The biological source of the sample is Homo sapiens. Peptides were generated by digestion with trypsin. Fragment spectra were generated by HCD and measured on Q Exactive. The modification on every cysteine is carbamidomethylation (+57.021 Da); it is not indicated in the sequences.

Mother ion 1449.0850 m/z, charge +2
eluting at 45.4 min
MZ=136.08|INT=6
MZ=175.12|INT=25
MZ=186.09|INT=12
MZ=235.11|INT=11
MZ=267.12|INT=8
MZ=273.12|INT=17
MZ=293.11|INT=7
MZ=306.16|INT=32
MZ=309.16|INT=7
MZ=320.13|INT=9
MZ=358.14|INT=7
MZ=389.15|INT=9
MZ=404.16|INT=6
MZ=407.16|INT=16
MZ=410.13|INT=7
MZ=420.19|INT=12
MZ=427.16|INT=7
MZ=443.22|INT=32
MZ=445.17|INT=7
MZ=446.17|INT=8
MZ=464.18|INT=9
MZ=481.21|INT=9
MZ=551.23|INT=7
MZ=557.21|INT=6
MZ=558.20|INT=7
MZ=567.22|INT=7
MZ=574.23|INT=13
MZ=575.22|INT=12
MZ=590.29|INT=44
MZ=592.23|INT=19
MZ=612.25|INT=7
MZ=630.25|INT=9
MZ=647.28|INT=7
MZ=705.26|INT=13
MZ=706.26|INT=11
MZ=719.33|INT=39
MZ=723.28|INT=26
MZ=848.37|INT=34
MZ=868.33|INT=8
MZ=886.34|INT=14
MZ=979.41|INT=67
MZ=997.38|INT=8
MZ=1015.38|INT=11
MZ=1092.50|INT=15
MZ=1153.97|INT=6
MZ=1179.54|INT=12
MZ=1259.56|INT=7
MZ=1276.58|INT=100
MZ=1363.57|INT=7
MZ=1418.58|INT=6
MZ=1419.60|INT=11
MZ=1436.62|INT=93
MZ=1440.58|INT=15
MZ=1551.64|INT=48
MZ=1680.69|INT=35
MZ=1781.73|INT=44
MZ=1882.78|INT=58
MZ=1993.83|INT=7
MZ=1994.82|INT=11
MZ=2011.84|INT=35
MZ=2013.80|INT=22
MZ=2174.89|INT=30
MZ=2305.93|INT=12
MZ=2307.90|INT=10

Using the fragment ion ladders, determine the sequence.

Precursor at m/z 1449.0850 and 2+, hence neutral mass 2896.155 Da.

y ions in order from the C-terminus, measured from water plus a proton (19.018):
y1 175.12: +156.10 = R
y2 306.16: +131.04 = M
y3 443.22: +137.06 = H
y4 590.29: +147.07 = F
y5 719.33: +129.04 = tentatively E
y6 848.37: +129.04 = E
y7 979.41: +131.04 = M
y8 1092.50: +113.09 = L/I
y9 1179.54: +87.04 = S
y10 1276.58: +97.04 = P
y11 1436.62: +160.04 = C(+57.02)
y12 1551.64: +115.02 = D
y13 1680.69: +129.05 = E
y14 1781.73: +101.04 = T
y15 1882.78: +101.05 = T
y16 2011.84: +129.06 = E
y17 2174.89: +163.05 = Y
y18 2305.93: +131.04 = M
Spacing between the final y ion and MH+: 591.23 = unidentified residues

With a proton (1.007) as the starting point, the b ladder from the N-terminus reads:
b? 320.13: +319.12 = unidentified residues
b? 407.16: +87.03 = S
b? 464.18: +57.02 = G
b? 592.23: +128.05 = Q
b? 723.28: +131.05 = M
b? 886.34: +163.06 = Y
b? 1015.38: +129.04 = E

Partial sequence: {319.12}SGQMYETTEDCPSLME{129.04}FHMR. Read L as L or I.

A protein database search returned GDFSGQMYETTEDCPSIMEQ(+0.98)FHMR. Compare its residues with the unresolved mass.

The gap of 319.12 is GDF, calculated 319.117.
The gap of 129.04 is Q(+0.98), calculated 129.043.
The whole peptide comes to 2896.145 Da, against 2896.155 measured.

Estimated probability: 0.99
Ions assigned:
m/z 136.08: imm. Y
m/z 175.12: y1
m/z 186.09: int(GQ)
m/z 235.11: int(FS)
m/z 273.12: int(SGQ)
m/z 293.11: int(YE)
m/z 306.16: y2
m/z 320.13: b3
m/z 389.15: b4-H2O
m/z 404.16: int(SGQM)
m/z 407.16: b4
m/z 420.19: int(FSGQ)
m/z 443.22: y3
m/z 446.17: b5-H2O
m/z 464.18: b5
m/z 574.23: b6-H2O
m/z 575.22: b6-NH3
m/z 590.29: y4
m/z 592.23: b6
m/z 705.26: b7-H2O
m/z 706.26: b7-NH3
m/z 719.33: y5
m/z 723.28: b7
m/z 848.37: y6
m/z 868.33: b8-H2O
m/z 886.34: b8
m/z 979.41: y7
m/z 997.38: b9-H2O
m/z 1015.38: b9
m/z 1092.50: y8
m/z 1179.54: y9
m/z 1259.56: y10-NH3
m/z 1276.58: y10
m/z 1419.60: y11-NH3
m/z 1436.62: y11
m/z 1551.64: y12
m/z 1680.69: y13
m/z 1781.73: y14
m/z 1882.78: y15
m/z 1993.83: y16-H2O
m/z 1994.82: y16-H2O iso1
m/z 2011.84: y16
m/z 2174.89: y17
m/z 2305.93: y18